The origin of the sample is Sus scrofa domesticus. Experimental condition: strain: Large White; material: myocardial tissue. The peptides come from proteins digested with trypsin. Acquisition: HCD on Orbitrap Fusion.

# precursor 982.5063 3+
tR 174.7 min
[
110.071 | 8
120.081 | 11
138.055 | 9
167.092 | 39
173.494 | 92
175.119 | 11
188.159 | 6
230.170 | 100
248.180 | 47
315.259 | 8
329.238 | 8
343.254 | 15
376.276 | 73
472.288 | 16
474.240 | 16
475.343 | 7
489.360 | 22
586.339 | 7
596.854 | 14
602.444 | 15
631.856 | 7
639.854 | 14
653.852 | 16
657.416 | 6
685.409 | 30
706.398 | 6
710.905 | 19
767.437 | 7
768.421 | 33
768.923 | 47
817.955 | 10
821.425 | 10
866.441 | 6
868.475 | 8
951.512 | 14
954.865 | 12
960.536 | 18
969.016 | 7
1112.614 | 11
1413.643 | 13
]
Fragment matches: y1 (175.119), y12 (1413.643), b1 (329.238), b4 (586.339), b5 (685.409), b9 (1112.614), b10++ (653.852), a5 (657.416), imm. H (110.071), imm. F (120.081), tag ion (230.170)
Best hit: (tmt)-VAEGVPTTQH(cam)LLPGLMEGQEYSFR (prob. 40%)
Measured neutral mass: 2944.497 Da